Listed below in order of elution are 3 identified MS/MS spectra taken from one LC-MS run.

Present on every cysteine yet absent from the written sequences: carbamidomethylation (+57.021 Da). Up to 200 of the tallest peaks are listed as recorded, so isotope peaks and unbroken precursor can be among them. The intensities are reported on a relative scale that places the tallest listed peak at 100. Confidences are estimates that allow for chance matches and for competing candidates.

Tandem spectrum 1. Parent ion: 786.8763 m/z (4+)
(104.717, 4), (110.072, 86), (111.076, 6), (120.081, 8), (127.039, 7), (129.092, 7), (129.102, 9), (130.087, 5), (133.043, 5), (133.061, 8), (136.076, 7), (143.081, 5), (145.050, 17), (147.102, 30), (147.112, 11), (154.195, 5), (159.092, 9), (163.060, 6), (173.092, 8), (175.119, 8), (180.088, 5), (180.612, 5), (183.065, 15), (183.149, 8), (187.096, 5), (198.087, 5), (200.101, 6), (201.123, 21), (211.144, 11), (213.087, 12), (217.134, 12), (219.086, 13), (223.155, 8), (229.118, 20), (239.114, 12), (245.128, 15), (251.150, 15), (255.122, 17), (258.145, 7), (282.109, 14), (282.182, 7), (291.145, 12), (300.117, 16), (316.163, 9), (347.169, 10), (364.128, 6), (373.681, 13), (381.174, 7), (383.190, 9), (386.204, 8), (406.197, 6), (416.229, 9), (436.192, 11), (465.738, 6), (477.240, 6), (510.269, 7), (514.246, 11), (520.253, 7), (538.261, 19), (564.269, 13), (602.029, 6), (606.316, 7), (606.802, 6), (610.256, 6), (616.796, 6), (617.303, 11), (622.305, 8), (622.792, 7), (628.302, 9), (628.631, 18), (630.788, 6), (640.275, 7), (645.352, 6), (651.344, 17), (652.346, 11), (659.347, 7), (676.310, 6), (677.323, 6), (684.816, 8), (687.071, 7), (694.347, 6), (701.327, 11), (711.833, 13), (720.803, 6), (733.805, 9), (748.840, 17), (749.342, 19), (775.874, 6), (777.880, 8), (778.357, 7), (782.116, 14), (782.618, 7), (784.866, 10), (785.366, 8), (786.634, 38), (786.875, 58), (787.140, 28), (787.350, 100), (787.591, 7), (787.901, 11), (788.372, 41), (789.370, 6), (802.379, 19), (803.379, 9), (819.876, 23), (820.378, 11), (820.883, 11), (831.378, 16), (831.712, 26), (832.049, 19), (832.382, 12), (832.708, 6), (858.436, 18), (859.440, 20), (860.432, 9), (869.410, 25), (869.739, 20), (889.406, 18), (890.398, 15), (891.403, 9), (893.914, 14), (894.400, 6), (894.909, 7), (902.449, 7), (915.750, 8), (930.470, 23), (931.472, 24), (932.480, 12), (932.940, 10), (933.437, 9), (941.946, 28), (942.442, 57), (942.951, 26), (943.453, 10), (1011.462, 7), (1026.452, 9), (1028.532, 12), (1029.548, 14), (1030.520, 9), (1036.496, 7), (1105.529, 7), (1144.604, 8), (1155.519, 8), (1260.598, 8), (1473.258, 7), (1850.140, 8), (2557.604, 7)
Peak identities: 110.072 -> H immonium, 111.076 -> H immonium isotope, 120.081 -> F immonium, 175.119 -> y1, 200.101 -> internal-AAG, 201.123 -> a2, 229.118 -> b2, 316.163 -> internal-PFA, 347.169 -> internal-FAAG, 383.190 -> b4-H2O, 406.197 -> y4, 477.240 -> y5, 510.269 -> a5, 520.253 -> b5-H2O, 538.261 -> b5, 564.269 -> y6, 628.302 -> y20+++, 628.631 -> y20+++ isotope, 651.344 -> b6, 652.346 -> b6 isotope, 676.310 -> y14-NH3++, 684.816 -> y14++, 701.327 -> y7, 711.833 -> y15-NH3++, 748.840 -> y16++, 749.342 -> y16++ isotope, 782.116 -> p-NH3++++, 802.379 -> y8, 803.379 -> y8 isotope, 819.876 -> y18++, 820.378 -> y18++ isotope, 820.883 -> y18++ 2nd isotope, 831.378 -> y27+++, 831.712 -> y27+++ isotope, 832.049 -> y27+++ 2nd isotope, 832.382 -> y27+++ 3rd isotope, 889.406 -> y9, 932.940 -> y20-H2O++, 933.437 -> y20-H2O++ isotope, 941.946 -> y20++, 942.442 -> y20++ isotope, 942.951 -> y20++ 2nd isotope, 943.453 -> y20++ 3rd isotope, 1026.452 -> y10, 1036.496 -> b11, 1105.529 -> b12-H2O, 1155.519 -> y11, 1260.598 -> b13
Assignment: DLATHLGAEAGSHPFAAGAGGVEHSTHSASSGR with an M+2 precursor
Est. probability: 0.90
Also possible: nothing close
Calculated mass: 3141.4612 Da | Precursor neutral mass: 3143.476 Da (M+2 peak)

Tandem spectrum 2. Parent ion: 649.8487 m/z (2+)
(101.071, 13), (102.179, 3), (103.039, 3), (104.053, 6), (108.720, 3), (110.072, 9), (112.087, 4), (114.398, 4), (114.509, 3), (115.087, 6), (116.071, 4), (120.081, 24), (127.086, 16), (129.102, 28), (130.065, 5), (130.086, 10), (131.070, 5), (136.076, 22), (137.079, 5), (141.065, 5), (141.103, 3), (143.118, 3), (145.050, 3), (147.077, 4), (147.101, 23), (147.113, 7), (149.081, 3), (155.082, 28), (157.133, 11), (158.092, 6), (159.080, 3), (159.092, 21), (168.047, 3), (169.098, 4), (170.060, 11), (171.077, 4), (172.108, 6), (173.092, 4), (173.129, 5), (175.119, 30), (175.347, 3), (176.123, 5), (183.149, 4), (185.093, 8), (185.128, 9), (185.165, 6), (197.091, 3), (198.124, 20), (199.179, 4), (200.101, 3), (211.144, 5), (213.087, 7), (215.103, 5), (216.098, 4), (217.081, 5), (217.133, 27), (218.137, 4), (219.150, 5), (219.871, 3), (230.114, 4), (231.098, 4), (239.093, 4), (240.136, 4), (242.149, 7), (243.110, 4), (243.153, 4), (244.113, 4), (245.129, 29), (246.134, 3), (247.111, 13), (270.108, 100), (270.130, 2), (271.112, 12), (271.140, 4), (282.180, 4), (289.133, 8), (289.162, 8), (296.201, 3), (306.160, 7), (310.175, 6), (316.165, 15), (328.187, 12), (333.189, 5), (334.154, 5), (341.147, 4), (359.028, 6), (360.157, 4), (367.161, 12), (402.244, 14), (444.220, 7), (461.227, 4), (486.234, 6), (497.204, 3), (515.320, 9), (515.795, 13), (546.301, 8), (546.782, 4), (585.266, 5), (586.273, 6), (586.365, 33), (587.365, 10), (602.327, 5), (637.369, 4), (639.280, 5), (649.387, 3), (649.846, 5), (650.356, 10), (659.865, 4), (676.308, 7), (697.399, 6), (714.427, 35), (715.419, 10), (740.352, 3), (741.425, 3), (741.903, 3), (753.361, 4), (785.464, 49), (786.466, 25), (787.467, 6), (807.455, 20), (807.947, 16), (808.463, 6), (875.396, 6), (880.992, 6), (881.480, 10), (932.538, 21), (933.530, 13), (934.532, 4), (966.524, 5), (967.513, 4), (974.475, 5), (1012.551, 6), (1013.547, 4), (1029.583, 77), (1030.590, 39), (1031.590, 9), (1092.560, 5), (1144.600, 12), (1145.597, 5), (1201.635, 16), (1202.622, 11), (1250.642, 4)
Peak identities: 101.071 -> Q immonium, 112.087 -> R-NH3 immonium, 120.081 -> F immonium, 127.086 -> a2, 155.082 -> b2, 157.133 -> internal-AL-CO, 158.092 -> y1-NH3, 172.108 -> internal-AQ-CO, 175.119 -> y1, 176.123 -> y1 isotope, 185.093 -> internal-DP-CO, 185.128 -> internal-AL, 200.101 -> internal-AQ, 213.087 -> internal-DP, 217.133 -> internal-PF-CO, 218.137 -> internal-PF-CO isotope, 245.129 -> internal-PF, 246.134 -> internal-PF isotope, 270.108 -> b3, 271.112 -> b3 isotope, 271.140 -> internal-AQA, 289.162 -> y2, 316.165 -> internal-PFA, 360.157 -> internal-DPF, 367.161 -> b4, 402.244 -> y3, 585.266 -> b6, 586.365 -> y5, 587.365 -> y5 isotope, 649.846 -> p++, 697.399 -> y6-NH3, 714.427 -> y6, 785.464 -> y7, 786.466 -> y7 isotope, 787.467 -> y7 2nd isotope, 932.538 -> y8, 1012.551 -> y9-NH3, 1013.547 -> y9-NH3 isotope, 1029.583 -> y9, 1030.590 -> y9 isotope, 1031.590 -> y9 2nd isotope, 1144.600 -> y10, 1145.597 -> y10 isotope, 1201.635 -> y11
Assignment: PGDPFAQALINR
Est. probability: 0.99
Also possible: nothing close
Calculated mass: 1297.6779 Da | Precursor neutral mass: 1297.683 Da

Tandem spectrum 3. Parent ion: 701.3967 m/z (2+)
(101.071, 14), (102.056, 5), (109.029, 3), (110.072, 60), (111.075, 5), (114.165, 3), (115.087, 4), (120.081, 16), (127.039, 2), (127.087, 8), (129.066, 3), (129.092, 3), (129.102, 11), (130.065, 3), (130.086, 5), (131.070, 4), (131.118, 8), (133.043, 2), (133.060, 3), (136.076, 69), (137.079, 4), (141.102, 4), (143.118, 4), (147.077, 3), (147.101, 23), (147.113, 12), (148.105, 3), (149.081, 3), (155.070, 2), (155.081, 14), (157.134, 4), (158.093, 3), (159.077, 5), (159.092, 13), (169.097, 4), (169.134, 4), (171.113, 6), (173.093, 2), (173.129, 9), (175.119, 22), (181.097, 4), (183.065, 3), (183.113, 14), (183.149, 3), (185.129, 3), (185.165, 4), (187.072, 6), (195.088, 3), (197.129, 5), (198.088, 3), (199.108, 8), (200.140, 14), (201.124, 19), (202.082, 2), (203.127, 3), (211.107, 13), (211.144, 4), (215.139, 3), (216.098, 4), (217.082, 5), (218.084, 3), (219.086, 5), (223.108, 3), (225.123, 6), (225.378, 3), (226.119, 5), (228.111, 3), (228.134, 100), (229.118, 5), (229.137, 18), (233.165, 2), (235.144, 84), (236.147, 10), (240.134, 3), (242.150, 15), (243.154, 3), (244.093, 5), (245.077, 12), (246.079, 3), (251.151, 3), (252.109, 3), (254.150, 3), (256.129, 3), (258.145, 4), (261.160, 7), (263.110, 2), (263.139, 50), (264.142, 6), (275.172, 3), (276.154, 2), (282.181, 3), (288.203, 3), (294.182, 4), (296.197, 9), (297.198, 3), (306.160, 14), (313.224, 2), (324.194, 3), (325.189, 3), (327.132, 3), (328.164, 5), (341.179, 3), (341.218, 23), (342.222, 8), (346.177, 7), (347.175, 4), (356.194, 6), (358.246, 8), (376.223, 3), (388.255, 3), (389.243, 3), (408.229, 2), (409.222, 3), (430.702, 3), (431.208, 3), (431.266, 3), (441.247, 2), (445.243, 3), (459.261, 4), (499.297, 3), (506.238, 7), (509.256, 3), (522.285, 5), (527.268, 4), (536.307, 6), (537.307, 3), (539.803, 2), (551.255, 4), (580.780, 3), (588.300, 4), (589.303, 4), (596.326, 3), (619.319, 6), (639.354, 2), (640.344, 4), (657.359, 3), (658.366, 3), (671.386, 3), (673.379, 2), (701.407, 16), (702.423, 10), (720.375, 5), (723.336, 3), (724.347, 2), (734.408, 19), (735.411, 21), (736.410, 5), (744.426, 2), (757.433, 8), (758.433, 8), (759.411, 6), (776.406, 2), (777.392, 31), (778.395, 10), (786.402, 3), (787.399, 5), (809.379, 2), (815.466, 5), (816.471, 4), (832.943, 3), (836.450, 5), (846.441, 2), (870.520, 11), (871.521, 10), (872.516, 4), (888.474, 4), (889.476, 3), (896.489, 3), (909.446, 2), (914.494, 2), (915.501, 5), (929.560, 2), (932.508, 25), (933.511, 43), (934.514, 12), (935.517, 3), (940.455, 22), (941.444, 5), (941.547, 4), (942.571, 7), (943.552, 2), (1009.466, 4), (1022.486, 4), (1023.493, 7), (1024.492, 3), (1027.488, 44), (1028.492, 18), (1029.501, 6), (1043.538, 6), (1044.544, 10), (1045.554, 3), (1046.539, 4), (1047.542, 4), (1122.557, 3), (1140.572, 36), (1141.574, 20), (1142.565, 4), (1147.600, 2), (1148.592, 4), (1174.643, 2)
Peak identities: 101.071 -> Q immonium, 102.056 -> E immonium, 120.081 -> F immonium, 129.102 -> y1-H2O, 130.086 -> y1-NH3, 147.113 -> y1, 200.140 -> a2, 211.107 -> b2-NH3, 228.134 -> b2, 229.137 -> b2 isotope, 258.145 -> y2-H2O, 276.154 -> y2, 313.224 -> a3, 324.194 -> b3-NH3, 341.218 -> b3, 342.222 -> b3 isotope, 389.243 -> y3, 409.222 -> y7-H2O++, 536.307 -> y4, 537.307 -> y4 isotope, 734.408 -> y6, 735.411 -> y6 isotope, 736.410 -> y6 2nd isotope, 914.494 -> y8-H2O, 915.501 -> y8-H2O isotope, 932.508 -> y8, 933.511 -> y8 isotope, 934.514 -> y8 2nd isotope, 935.517 -> y8 3rd isotope, 1043.538 -> y9-NH3, 1044.544 -> y9-NH3 isotope, 1045.554 -> y9-NH3 2nd isotope
Assignment: LNLQPTPTFLEK with an M+1 precursor
Est. probability: 0.99
Also possible: nothing close
Calculated mass: 1399.7711 Da | Precursor neutral mass: 1400.779 Da (M+1 peak)

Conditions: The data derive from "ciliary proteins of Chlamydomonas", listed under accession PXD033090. The sample under study is from Chlamydomonas reinhardtii. Sample conditions: strain: 21gr (CC-1690, mt+); genotype: wild type; material: cilia. Proteins were proteolysed with trypsin. Spectra were acquired by HCD fragmentation; the instrument was Q Exactive HF.